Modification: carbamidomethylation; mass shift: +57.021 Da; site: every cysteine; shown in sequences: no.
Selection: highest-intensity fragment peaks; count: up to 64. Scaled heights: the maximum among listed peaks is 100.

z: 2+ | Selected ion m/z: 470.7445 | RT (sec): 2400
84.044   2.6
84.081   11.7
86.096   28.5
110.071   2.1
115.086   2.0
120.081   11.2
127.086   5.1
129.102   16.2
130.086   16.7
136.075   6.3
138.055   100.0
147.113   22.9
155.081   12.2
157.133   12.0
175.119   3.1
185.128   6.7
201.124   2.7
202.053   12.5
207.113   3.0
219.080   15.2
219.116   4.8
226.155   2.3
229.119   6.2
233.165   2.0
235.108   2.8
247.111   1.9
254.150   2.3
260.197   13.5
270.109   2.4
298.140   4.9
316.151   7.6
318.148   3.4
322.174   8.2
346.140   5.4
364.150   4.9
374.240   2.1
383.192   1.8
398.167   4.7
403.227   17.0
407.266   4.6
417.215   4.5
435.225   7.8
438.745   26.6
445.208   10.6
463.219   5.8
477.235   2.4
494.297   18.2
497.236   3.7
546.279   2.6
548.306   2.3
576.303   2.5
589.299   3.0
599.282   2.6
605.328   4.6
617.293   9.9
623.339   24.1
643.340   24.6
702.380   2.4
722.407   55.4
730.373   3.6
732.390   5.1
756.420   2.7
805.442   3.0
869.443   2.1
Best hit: AM[Oxidation]VESFIK
Match probability: 0.99
Modifications: oxidation on M2; Monoisotopic mass: 939.4736 Da; Precursor error: +0.9 ppm; Explained intensity: 59%; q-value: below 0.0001; Measured neutral mass: 939.474 Da; Residues whose order the peaks leave open: none
Identified fragments: y1+ 147.113; y2+ 260.197; y3+ 407.266; y4+ 494.297; y5+ 623.339; y6+ 722.407; y7+ 869.443; y7++ 435.225; b2+ 219.080; b3+ 318.148; y1-H2O+ 129.102; y1-NH3+ 130.086; y5-H2O+ 605.328; y7-CH4SO+ 805.442; y7-CH4SO++ 403.227; b2-CH4SO+ 155.081; b3-CH4SO+ 254.150; b4-CH4SO+ 383.192; b6-CH4SO+ 617.293; b7-CH4SO+ 730.373; p-CH4SO++ 438.745; internal VES-H2O 298.140; internal VES 316.151; internal ESF-H2O 346.140; internal ESF 364.150; internal VESF 463.219; internal ESFI 477.235; Imm-E-H2O 84.044; Imm-K-NH3 84.081; Imm-L/I 86.096; Imm-F 120.081

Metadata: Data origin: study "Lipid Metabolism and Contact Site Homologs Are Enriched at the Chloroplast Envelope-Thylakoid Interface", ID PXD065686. The sample originates from Lathyrus oleraceus. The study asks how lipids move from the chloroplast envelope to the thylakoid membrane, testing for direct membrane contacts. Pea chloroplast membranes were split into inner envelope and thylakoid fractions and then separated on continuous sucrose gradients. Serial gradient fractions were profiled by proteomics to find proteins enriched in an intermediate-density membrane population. Experimental condition: material: chloroplast membrane fraction; extract: sucrose gradient membrane fraction, in-gel tryptic digest. The peptides result from digestion with trypsin. Acquired on Orbitrap Eclipse.